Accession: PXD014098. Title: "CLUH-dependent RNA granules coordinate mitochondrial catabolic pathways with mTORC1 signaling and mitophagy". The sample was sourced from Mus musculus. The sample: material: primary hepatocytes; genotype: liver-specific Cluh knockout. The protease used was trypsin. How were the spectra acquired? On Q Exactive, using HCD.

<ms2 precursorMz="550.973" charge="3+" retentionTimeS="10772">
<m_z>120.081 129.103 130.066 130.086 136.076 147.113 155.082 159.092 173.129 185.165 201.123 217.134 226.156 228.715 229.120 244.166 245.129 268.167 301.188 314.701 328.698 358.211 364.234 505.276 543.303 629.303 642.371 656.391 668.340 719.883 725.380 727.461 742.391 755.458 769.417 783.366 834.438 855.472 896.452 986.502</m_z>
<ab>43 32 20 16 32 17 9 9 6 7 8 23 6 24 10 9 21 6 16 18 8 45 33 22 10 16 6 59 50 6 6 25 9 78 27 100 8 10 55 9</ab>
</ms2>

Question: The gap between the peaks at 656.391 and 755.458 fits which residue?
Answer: A gap of 99.067 fits valine (V), residue mass 99.068.

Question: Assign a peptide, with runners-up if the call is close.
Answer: ISRIWVLDYFGGPK
Probability correct: 99%

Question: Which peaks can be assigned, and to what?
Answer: 120.081 = imm F; 129.103 = y1-H2O; 130.086 = y1-NH3; 136.076 = imm Y; 147.113 = y1; 155.082 = GP internal; 159.092 = imm W; 173.129 = a2; 201.123 = b2; 226.156 = y2-H2O; 229.120 = LD internal; 244.166 = y2; 301.188 = y3; 328.698 = b5++; 358.211 = y4; 505.276 = y5; 543.303 = SRIW internal; 656.391 = b5; 668.340 = y6; 727.461 = a6; 755.458 = b6; 769.417 = y13++; 783.366 = y7; 896.452 = y8

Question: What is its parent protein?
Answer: Protein CREG1 (Creg1, O88668), residues 194 to 207.

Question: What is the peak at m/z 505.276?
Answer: That peak, m/z 505.276, is y5: the last 5 residues (FGGPK), charge 1+.

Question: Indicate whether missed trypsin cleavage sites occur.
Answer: 1; cleavage was missed after R3.

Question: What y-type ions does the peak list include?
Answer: y1, y2, y3, y4, y5, y6, y7, y8 and y13.